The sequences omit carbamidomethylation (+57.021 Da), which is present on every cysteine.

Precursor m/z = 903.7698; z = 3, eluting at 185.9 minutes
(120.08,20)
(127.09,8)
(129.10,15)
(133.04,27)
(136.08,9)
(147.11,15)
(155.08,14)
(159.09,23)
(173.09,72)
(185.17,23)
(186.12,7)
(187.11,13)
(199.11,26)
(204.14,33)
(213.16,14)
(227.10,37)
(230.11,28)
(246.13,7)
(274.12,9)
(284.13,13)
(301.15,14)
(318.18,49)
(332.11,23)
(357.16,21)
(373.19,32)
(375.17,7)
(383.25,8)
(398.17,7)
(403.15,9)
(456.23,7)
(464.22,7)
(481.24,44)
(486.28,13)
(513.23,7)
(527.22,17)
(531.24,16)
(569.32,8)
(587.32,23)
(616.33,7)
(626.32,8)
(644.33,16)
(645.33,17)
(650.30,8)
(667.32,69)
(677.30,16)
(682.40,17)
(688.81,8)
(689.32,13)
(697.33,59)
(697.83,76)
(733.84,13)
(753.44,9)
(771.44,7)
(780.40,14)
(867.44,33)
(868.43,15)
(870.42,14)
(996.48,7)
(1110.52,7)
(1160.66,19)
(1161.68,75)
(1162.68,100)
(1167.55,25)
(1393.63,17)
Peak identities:
- 147.11: y1
- 204.14: y2
- 318.18: y3
- 481.24: y4
- 667.32: y5
- 780.40: y6
- 867.44: y7
- 996.48: y8
- 1110.52: y9
- 1167.55: y10
- 1393.63: y12
- 697.33: y12++
- 213.16: b2
- 373.19: b3
- 486.28: b4
- 587.32: b5
- 771.44: b7
- 129.10: y1-H2O
- 186.12: y2-H2O
- 187.11: y2-NH3
- 301.15: y3-NH3
- 464.22: y4-NH3
- 650.30: y5-NH3
- 688.81: y12-NH3++
- 569.32: b5-H2O
- 682.40: b6-H2O
- 753.44: b7-H2O
- 185.17: a2
- 155.08: int(AT-H2O)
- 173.09: int(AT)
- 199.11: int(PE-CO)
- 227.10: int(PE)
- 246.13: int(CL-CO)
- 274.12: int(CL)
- 284.13: int(PEG)
- 332.11: int(TDD)
- 357.16: int(CLT-H2O)
- 375.17: int(CLT)
- 398.17: int(PEGN)
- 403.15: int(ATDD)
- 527.22: int(PEGNE)
- 133.04: imm(C(cam))
- 136.08: imm(Y)
- 159.09: imm(W)
- 697.83: y12++ isotope
Assignment: LVCLTLATDDVDPEGNESIWYNGK (prob. 0.99)
Molecular formula: C118H181N29O42S
Precursor mass error: +8.7 ppm
Protein: Dimethylglycine dehydrogenase, mitochondrial (DMGDH, Q9UI17)
Location: 772-795
Taxon: Homo sapiens
Precursor neutral mass: 2708.288 Da
Residues the ladder does not order: L1-V2, L6-A7, T8-D12, P13-E14

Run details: The sample under study is from Homo sapiens. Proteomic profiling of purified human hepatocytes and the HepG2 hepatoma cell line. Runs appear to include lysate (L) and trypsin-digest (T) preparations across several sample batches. Sample conditions: method: Q Exactive, LC-MS/MS. The sample was digested using trypsin. Ion dissociation was performed by HCD.